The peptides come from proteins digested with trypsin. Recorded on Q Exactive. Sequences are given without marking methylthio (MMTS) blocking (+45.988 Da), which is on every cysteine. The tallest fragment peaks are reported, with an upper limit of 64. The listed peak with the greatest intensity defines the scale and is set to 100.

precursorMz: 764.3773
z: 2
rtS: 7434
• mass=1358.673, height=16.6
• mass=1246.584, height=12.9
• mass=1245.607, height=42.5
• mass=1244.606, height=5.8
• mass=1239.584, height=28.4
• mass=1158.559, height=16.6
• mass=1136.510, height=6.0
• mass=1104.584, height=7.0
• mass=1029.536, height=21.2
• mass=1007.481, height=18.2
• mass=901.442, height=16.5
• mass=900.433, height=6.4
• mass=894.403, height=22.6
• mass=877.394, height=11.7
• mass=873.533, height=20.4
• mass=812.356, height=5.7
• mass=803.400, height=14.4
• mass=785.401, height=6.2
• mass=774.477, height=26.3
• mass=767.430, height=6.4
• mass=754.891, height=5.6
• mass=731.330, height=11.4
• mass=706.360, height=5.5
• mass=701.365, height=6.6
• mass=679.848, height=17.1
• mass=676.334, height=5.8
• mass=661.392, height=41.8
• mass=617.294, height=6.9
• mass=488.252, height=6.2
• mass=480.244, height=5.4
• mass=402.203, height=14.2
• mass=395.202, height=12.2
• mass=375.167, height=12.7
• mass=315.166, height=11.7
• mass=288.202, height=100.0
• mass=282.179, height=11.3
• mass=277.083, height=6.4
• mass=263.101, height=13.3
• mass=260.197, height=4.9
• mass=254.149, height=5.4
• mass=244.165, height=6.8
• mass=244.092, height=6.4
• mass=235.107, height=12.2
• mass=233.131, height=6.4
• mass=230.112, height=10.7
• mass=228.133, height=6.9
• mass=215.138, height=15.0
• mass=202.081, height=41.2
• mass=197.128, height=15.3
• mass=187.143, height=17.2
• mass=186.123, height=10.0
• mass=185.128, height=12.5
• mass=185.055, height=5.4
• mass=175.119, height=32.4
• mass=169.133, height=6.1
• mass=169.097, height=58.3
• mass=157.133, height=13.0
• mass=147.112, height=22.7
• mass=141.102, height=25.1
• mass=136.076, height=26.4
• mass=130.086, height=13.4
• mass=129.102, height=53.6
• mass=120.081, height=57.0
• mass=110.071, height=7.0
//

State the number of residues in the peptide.
Residues: 12.

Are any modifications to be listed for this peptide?
Yes. Mods: oxidation on M1.

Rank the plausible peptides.
M[Oxidation]EFSNEIPIYIR
Certainty: almost certain, 98%

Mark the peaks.
288.202 is y2, 120.081 is imm F, 661.392 is y5, 175.119 is y1, 136.076 is imm Y, 774.477 is y6, 1104.584 is y9, 277.083 is b2

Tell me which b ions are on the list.
b2.

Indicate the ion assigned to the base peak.
The ion at m/z 288.202 is y2, corresponding to the last 2 residues (IR), charge 1+.

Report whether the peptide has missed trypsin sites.
No missed cleavages.